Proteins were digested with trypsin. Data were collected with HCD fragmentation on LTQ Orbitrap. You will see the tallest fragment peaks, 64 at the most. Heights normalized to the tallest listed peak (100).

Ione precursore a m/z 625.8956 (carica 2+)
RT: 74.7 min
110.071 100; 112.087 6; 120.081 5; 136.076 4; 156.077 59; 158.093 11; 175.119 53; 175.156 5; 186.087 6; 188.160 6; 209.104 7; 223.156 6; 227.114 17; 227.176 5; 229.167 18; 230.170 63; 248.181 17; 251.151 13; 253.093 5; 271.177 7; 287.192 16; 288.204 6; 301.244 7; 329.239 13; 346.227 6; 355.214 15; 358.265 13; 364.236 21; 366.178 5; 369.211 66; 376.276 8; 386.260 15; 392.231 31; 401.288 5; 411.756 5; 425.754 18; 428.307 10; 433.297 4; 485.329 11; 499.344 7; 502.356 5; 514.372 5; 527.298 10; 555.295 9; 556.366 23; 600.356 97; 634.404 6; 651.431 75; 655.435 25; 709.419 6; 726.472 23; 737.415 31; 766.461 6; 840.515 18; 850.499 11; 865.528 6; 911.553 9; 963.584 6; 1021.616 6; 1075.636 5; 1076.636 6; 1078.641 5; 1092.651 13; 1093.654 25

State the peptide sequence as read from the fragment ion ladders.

For the precursor at m/z 625.8956 in charge state 2+, the neutral mass is 1249.777 Da.

y ladder (C-terminus first), start = water + proton (19.018):
y1 175.119: +156.101 = R
y2 288.204: +113.085 = L/I
y3 401.288: +113.084 = L/I
y4 514.372: +113.084 = L/I
y5 651.431: +137.059 = H
y6 766.461: +115.030 = D
y7 865.528: +99.067 = V
The gap from the last y ion to the whole peptide (MH+) is 385.26, which corresponds to a gap consistent with R, or G + V, after taking off the terminal +229.16

b ladder (N-terminus first), start = proton (1.007):
b1 287.192: +286.185 = G with the terminal +229.16
b2 386.260: +99.068 = V
b3 485.329: +99.069 = V
b4 600.356: +115.027 = D
b5 737.415: +137.059 = H
b6 850.499: +113.084 = L/I
b7 963.584: +113.085 = L/I
MH+ - H2O - last b ion: 269.19 = a gap consistent with L/I + R

The assignment is [+229.1629]-GVVDHLLLR, and calculation gives its mass as 1249.771 Da. The mass differences alone cannot distinguish L from I.

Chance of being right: 99%
Identified fragments: 110.071 H immonium, 112.087 R-NH3 immonium, 158.093 y(1)-NH3+, 175.119 y(1)+, 223.156 int(HL-CO), 227.176 int(LL), 230.170 tag ion, 251.151 int(HL), 253.093 int(DH), 271.177 y(2)-NH3+, 287.192 b(1)+, 288.204 y(2)+, 358.265 a(2)+, 364.236 int(HLL), 366.178 int(DHL), 369.211 b(5)++, 386.260 b(2)+, 401.288 y(3)+, 425.754 b(6)++, 485.329 b(3)+, 514.372 y(4)+, 600.356 b(4)+, 634.404 y(5)-NH3+, 651.431 y(5)+, 709.419 a(5)+, 737.415 b(5)+, 766.461 y(6)+, 850.499 b(6)+, 865.528 y(7)+, 963.584 b(7)+